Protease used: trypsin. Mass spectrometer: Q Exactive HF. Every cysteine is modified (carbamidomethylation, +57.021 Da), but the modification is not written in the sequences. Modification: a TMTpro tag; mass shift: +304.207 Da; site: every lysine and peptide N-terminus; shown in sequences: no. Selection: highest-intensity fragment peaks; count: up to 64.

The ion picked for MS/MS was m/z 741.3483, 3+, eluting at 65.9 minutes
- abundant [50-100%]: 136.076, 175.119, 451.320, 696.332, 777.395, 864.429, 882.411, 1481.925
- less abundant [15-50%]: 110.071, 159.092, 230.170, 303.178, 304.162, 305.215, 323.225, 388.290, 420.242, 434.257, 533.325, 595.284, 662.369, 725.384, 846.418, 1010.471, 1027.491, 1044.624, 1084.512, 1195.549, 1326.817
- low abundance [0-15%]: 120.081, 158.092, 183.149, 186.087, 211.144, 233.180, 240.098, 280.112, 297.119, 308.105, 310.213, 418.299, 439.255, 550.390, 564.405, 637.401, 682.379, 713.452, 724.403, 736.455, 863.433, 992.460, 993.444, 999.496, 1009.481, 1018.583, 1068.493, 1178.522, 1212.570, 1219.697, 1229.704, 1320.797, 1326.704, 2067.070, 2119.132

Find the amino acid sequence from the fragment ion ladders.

The precursor appears at m/z 741.3483 with charge 3+; its neutral mass is 2221.023 Da.

With water plus a proton (19.018) as the starting point, the y ladder from the C-terminus reads:
y1 175.119: +156.101 = R
y2 303.178: +128.059 = Q
y4 595.284: +292.106 = a mass that would fit E + Y
y5 696.332: +101.048 = T
y6 882.411: +186.079 = W
y7 1010.471: +128.060 = Q
y9 1195.549: +185.078 = a mass that would fit A + N, or G + Q
Last y ion to MH+: 1026.48 = a stretch that the mass alone does not identify

b ladder (N-terminus first), start = proton (1.007):
b1 420.242: +419.235 = D with the terminal +304.21
b2 533.325: +113.083 = L/I
b3 662.369: +129.044 = E
b4 777.395: +115.026 = D
b5 864.429: +87.034 = S
b6 1027.491: +163.062 = Y
b7 1084.512: +57.021 = G
b8 1212.570: +128.058 = Q

Combined: DLEDSYGQQWT<292.106>QR. These steps give only the mass of each gap. L stands for leucine or isoleucine, which have the same mass.

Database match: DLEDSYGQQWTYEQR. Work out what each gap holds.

292.106 = YE (calculated 292.106)
Whole peptide: calculated 2221.025 Da, measured 2221.023.

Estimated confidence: almost certain
Labelled peaks: y1 (175.12), y2 (303.18), y4 (595.28), y5 (696.33), y6 (882.41), y7 (1010.47), y9 (1195.55), b1 (420.24), b2 (533.33), b3 (662.37), b4 (777.40), b5 (864.43), b6 (1027.49), b7 (1084.51), b8 (1212.57), y1-NH3 (158.09), y7-H2O (992.46), y7-NH3 (993.44), y9-NH3 (1178.52), b5-H2O (846.42), b6-H2O (1009.48), a6 (999.50), int. GQ (186.09), immonium Y (136.08), immonium W (159.09), intact tag (305.22)